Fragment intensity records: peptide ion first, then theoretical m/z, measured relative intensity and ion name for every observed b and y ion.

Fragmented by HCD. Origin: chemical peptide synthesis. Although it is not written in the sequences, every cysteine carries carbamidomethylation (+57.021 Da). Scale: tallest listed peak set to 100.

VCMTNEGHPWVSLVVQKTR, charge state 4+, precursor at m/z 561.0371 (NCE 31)
175.1190 ... 34.5% (y1) | 260.1064 ... 67.3% (b2) | 276.1666 ... 9.1% (y2) | 316.1979 ... 16.4% (y5++) | 365.7321 ... 18.2% (y6++) |
404.2616 ... 21.8% (y3) | 438.2627 ... 21.8% (y11+++) | 465.7902 ... 10.9% (y8++) | 502.9562 ... 5.5% (y13+++) | 515.3244 ... 10.9% (y9++) |
532.3202 ... 65.5% (y4) | 545.9704 ... 7.3% (y14+++) | 583.9847 ... 14.6% (y15+++) | 617.6672 ... 49.1% (y16+++) | 631.3886 ... 70.9% (y5) |
656.8904 ... 80.0% (y11++) | 661.3474 ... 100.0% (y17+++) | 714.6909 ... 25.5% (y18+++) | 730.4570 ... 34.5% (y6) | 753.9306 ... 27.3% (y13++) |
756.3421 ... 7.3% (b13++) | 818.4519 ... 25.5% (y14++) | 875.4734 ... 47.3% (y15++) | 925.9972 ... 74.6% (y16++) | 930.5731 ... 30.9% (y8) |
991.5175 ... 10.9% (y17++) | 1029.6415 ... 7.3% (y9) | 1312.7736 ... 23.6% (y11)

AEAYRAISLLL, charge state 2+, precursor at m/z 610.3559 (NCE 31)
132.1019 ... 14.0% (y1) | 201.0870 ... 12.0% (b2) | 245.1860 ... 29.0% (y2) | 272.1241 ... 3.0% (b3) | 431.7245 ... 6.0% (b8++) |
488.2665 ... 2.0% (b9++) | 591.2885 ... 4.0% (b5) | 662.3256 ... 5.0% (b6) | 775.4097 ... 16.0% (b7) | 785.5244 ... 2.0% (y7) |
862.4418 ... 32.0% (b8) | 975.5258 ... 100.0% (b9) | 1019.6248 ... 9.0% (y9) | 1088.6099 ... 23.0% (b10)

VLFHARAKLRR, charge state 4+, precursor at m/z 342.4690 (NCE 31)
166.1137 ... 2.0% (y2++) | 175.1190 ... 50.0% (y1) | 213.1598 ... 4.0% (b2) | 290.8630 ... 2.0% (y7+++) | 336.5493 ... 39.0% (y8+++) |
385.5721 ... 100.0% (y9+++) | 423.2668 ... 57.0% (y10+++) | 435.7909 ... 21.0% (y7++) | 504.3203 ... 28.0% (y8++) | 577.8545 ... 13.0% (y9++) |
643.4362 ... 2.0% (y5)

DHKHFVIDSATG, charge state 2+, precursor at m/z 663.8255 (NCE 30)
177.0870 ... 94.0% (y2) | 248.1241 ... 18.0% (y3) | 253.0931 ... 45.0% (b2) | 381.1881 ... 17.0% (b3) | 382.6956 ... 15.0% (b6++) |
439.2376 ... 21.0% (b7++) | 450.1831 ... 6.0% (y5) | 496.7511 ... 30.0% (b8++) | 540.2671 ... 49.0% (b9++) | 563.2672 ... 9.0% (y6) |
575.7856 ... 100.0% (b10++) | 606.3120 ... 10.0% (y11++) | 626.3094 ... 37.0% (b11++) | 665.3154 ... 22.0% (b5) | 764.3839 ... 39.0% (b6) |
877.4679 ... 32.0% (b7) | 946.4629 ... 9.0% (y9) | 992.4948 ... 25.0% (b8) | 1074.5579 ... 7.0% (y10) | 1079.5269 ... 11.0% (b9) |
1150.5640 ... 30.0% (b10)